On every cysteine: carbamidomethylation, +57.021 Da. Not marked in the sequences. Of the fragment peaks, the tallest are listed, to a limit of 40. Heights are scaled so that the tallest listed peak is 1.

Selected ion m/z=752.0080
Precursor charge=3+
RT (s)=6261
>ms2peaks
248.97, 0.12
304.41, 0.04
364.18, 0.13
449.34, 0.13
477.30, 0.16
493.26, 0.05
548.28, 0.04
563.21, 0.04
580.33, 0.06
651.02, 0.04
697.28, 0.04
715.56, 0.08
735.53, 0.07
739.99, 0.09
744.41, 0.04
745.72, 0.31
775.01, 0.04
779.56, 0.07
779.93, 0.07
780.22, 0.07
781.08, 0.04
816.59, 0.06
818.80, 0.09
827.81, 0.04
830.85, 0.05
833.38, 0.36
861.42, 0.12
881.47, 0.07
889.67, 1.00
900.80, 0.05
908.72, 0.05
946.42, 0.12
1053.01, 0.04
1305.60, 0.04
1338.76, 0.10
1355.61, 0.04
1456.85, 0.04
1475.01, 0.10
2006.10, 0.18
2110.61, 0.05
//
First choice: [Gln->pyro-Glu]-QHDIGYTSVFIEGEKECMK
Confidence: 0.99
Other candidates: nothing close
Modifications: cyclisation to pyroglutamate on the N-terminus; Share of listed intensity explained: 53%; Bond coverage: 6 of 18; Species: Desulfonema magnum; Neutral mass: 2253.002 Da; Order not shown by the fragments: Q1-H2, G5-Y6, S8-E12, G13-K19
Fragment ions:
mz,ion
364.18,b3
449.34,a4
477.30,b4
697.28,b6
745.72,p-H2O 3+
779.56,y13 2+
881.47,y7
889.67,y15 2+
946.42,y16 2+
1355.61,b12-H2O
1456.85,y12
2006.10,y17

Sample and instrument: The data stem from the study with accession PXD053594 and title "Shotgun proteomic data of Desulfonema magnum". This one is from Desulfonema magnum str. Montpellier. Experimental condition: material: cells; medium: propionate; extract: whole-cell lysate, in-solution tryptic digest (shotgun). The digestion used trypsin. The measurements were made on Bruker Daltonics amaZon series. Fragment masses are of low resolution, good to about 0.5 m/z.